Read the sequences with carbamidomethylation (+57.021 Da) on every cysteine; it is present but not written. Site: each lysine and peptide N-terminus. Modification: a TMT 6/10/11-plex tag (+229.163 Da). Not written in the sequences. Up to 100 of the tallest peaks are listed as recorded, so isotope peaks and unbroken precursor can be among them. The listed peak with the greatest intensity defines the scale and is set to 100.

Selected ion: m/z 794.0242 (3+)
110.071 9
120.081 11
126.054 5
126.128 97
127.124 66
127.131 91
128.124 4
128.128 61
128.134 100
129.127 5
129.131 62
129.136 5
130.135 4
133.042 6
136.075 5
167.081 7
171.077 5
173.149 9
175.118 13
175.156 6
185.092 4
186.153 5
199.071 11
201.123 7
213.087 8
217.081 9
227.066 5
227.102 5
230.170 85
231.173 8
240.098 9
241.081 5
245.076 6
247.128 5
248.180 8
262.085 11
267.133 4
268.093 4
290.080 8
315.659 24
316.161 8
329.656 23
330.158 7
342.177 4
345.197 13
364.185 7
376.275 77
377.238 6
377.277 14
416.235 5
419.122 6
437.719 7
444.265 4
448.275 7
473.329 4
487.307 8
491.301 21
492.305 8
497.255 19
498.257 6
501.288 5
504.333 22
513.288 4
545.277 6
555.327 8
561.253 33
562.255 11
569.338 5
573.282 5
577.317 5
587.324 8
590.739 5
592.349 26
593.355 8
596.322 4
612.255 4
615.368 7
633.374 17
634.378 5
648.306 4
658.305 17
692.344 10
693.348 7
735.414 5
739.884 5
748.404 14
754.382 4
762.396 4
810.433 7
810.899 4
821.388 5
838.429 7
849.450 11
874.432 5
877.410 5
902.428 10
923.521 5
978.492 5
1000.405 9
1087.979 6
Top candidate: DM[Oxidation]S[Phospho]PPFICEETDEQK (firm)
PTMs: oxidation on M2 and phosphorylation on S3
Elemental formula: C92[13C]8H157N20[15N]2O38PS2
Error: +3.8 ppm
Explained intensity: 63%
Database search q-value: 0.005
Protein match: EH domain-binding protein 1 (EHBP1, Q8NDI1)
Location: 708-722
Taxon: Homo sapiens
Fragment assignments: 128.134 -> reporter ion | 126.128 -> reporter ion | 127.131 -> reporter ion | 230.170 -> cleaved tag | 376.275 -> y1 | 127.124 -> reporter ion | 129.131 -> reporter ion | 128.128 -> reporter ion | 561.253 -> b3-H3PO4 | 504.333 -> y2 | 633.374 -> y3 | 658.305 -> b4-H3PO4 | 377.277 -> y1 isotope | 748.404 -> y4 | 345.197 -> b1 | 562.255 -> b3-H3PO4 isotope | 120.081 -> imm(F) | 849.450 -> y5 | 902.428 -> b6-H3PO4 | 1000.405 -> b6 | 231.173 -> cleaved tag isotope | 487.307 -> y2-NH3 | 615.368 -> y3-H2O | 419.122 -> int(CEE) | 133.042 -> imm(C(cam)) | 634.378 -> y3 isotope | 978.492 -> y6 | 129.136 -> reporter ion | 129.127 -> reporter ion | 128.124 -> reporter ion | 130.135 -> reporter ion

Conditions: The sample derives from Homo sapiens. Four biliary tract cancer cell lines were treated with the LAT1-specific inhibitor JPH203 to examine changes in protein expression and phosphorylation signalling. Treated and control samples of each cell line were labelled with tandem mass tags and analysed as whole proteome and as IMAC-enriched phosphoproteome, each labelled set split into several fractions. Sample conditions: strain: KKU-055; material: biliary tract cancer cells; extract: IMAC phosphopeptide enrichment. The sample was digested using trypsin. Instrument for these spectra: Q Exactive.